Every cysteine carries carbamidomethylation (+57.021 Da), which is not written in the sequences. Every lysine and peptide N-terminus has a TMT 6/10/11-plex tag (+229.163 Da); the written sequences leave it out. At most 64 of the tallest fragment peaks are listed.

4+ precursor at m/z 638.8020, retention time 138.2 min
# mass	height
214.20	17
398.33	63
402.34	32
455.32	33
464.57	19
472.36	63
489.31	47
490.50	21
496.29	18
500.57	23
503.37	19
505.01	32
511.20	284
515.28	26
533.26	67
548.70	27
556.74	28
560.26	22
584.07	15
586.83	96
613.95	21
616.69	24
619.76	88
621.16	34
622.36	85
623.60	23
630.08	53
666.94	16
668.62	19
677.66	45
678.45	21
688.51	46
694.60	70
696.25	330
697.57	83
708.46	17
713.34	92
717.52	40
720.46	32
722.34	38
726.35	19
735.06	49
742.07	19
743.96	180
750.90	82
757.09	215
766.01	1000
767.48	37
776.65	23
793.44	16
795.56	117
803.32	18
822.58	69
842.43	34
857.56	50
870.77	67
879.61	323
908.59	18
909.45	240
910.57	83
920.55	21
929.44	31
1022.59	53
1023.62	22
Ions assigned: no ion series assigned
Match: not identified
Measured neutral mass: 2551.179 Da

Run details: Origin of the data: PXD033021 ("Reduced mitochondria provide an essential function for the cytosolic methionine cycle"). Species: Paratrimastix pyriformis. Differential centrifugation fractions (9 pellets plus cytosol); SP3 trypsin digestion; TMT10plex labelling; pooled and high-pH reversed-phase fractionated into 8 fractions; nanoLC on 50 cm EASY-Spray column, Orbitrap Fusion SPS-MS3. Recorded for this sample: material: cells; tmt channels: differential centrifugation subcellular fractions (LOPIT). Peptides were generated by digestion with trypsin. Instrument: Orbitrap Fusion; fragmentation: CID. MS2 resolution: low (0.5 m/z tolerance).